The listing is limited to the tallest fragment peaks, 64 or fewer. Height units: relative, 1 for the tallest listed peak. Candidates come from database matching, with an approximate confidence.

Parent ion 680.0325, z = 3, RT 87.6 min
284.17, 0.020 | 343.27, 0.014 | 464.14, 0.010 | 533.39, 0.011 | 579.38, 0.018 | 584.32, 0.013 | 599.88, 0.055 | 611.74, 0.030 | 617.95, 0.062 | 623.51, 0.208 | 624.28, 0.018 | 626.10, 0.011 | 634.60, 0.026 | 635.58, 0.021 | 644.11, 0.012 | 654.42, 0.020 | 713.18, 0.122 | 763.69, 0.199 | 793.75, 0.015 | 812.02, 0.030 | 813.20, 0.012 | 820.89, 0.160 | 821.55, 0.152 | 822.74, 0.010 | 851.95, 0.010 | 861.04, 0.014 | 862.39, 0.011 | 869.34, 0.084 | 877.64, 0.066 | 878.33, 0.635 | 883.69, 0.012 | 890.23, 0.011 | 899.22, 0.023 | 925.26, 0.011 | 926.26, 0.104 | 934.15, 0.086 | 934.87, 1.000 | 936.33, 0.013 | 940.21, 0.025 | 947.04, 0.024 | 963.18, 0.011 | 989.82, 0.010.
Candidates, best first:
#1 AVINDTVGTLVTRAYTSKE [90%]
Chemical formula: C88H148N24O31
Calculated monoisotopic mass: 2037.0742 Da
Intensity explained: 72%
Bond coverage: 5 of 18
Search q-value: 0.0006
From protein: Hexokinase-2 (hxk2, P50521)
Stretches of unproven order: A1-V2, V7-E19
Peaks accounted for:
| m/z | ion |
|---|---|
| 713.18 | y13++ |
| 763.69 | y14++ |
| 820.89 | y15++ |
| 878.33 | y16++ |
| 934.87 | y17++ |
| 623.51 | y17+++ |
| 654.42 | y12-H2O++ |
| 812.02 | y15-H2O++ |
| 869.34 | y16-H2O++ or y16-NH3++ |

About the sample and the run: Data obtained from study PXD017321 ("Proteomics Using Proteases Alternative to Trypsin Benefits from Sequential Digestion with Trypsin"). Sample: Schizosaccharomyces pombe OY26. The study compares proteases alternative to trypsin (elastase, AspN, GluC, chymotrypsin, proteinase K), alone or in sequential digestion with trypsin, for protein identification and sequence coverage in fission yeast whole cell lysates. The runs deposited here are replicate digests of one lysate with AspN or GluC. Sample details: strain: oy26; material: whole cell lysate; extract: in-gel digest with GluC. Protein cleavage by Glu-C. MS instrument: LTQ Orbitrap Elite | fragmentation: CID. Expect fragment mass errors of up to 0.5 m/z.